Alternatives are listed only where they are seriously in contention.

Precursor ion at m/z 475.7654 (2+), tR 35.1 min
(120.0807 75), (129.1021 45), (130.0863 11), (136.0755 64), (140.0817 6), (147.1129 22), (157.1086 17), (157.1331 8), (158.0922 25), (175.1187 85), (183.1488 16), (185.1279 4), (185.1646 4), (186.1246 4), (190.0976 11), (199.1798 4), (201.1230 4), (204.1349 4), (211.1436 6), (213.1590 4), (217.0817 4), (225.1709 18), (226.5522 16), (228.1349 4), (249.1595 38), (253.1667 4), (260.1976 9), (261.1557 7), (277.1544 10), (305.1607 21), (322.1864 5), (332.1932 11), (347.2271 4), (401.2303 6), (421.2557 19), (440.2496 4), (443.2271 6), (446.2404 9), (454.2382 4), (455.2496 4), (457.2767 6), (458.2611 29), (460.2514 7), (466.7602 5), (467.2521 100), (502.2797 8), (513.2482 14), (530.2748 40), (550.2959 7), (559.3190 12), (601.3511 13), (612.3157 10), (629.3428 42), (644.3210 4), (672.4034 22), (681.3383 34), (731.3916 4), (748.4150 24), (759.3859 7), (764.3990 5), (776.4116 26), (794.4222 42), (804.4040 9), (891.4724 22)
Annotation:
120.0807 → imm(F)
157.1086 → y1-H2O+
158.0922 → y1-NH3+
175.1187 → y1+
253.1667 → b2-NH3+
305.1607 → y2-NH3+
322.1864 → y2+
401.2303 → b3+
421.2557 → y3+
466.7602 → p-H2O++
467.2521 → p-NH3++
502.2797 → a4+
513.2482 → b4-NH3+
530.2748 → b4+
550.2959 → y4+
601.3511 → a5+
612.3157 → b5-NH3+
629.3428 → b5+
681.3383 → y5+
748.4150 → a6+
759.3859 → b6-NH3+
776.4116 → b6+
794.4222 → y6+
Suggested sequence: RIMEVFR
ID confidence: very high
Close rivals: none
Molecular formula: C42H71N13O10S
Theoretical neutral mass: 949.5168 Da
Precursor error: -0.5 ppm
Species: Fervidobacterium pennivorans
Neutral mass: 949.516 Da
Order not fixed by the main ion series: none
Probable second peptide in the scan: YIIVQAGGK, charge 2, m/z 474.78; its peaks: y1+ 147.1129, y2+ 204.1349, y3+ 261.1557, b2+ 277.1544, y4+ 332.1932, y5+ 460.2514, y6+ 559.3190, y7+ 672.4034

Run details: The sample material stems from Fervidobacterium pennivorans DSM 9078. Conditions of this sample: strain: DSM 9078; genome: CP003260. Cleavage enzyme: trypsin. These spectra were measured on Orbitrap Exploris 480.